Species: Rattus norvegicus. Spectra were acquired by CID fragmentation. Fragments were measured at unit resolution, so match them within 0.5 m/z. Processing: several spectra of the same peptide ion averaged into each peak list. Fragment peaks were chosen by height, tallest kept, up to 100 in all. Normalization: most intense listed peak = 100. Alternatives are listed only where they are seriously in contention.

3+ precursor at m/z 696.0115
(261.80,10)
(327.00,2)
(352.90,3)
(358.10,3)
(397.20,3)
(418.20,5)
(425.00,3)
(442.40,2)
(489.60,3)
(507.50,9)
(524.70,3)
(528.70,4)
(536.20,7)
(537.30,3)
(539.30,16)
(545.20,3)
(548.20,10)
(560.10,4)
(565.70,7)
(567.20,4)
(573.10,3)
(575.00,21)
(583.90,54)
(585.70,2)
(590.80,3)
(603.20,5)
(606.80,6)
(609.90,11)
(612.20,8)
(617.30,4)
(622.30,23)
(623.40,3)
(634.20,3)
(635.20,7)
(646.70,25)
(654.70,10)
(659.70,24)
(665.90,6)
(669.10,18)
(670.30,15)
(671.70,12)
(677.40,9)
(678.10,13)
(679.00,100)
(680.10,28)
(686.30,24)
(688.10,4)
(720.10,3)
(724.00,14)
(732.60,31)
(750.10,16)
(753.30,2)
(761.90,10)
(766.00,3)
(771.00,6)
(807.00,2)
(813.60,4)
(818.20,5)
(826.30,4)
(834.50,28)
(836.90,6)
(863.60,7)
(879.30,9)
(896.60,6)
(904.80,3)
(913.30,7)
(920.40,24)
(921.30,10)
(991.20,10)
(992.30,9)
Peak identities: 261.80: y2, 622.30: y6, 750.10: y7, 920.40: y9, 991.20: y10, 836.90: y17^2, 548.20: b10^2, 583.90: b11^2, 612.20: b12^2, 669.10: b13^2, 732.60: b14^2, 834.50: b16^2, 720.10: b6-17, 539.30: b10-18^2, 659.70: b13-18^2, 623.40: y6 isotope, 921.30: y9 isotope
First choice: QERPPEEGTAAGLQGFGVDK (0.90)
Modifications: none
Chemical formula: C89H140N26O32
Calculated mass: 2085.0127 Da
Intensity explained: 38%
Cleavages seen: 8 of 19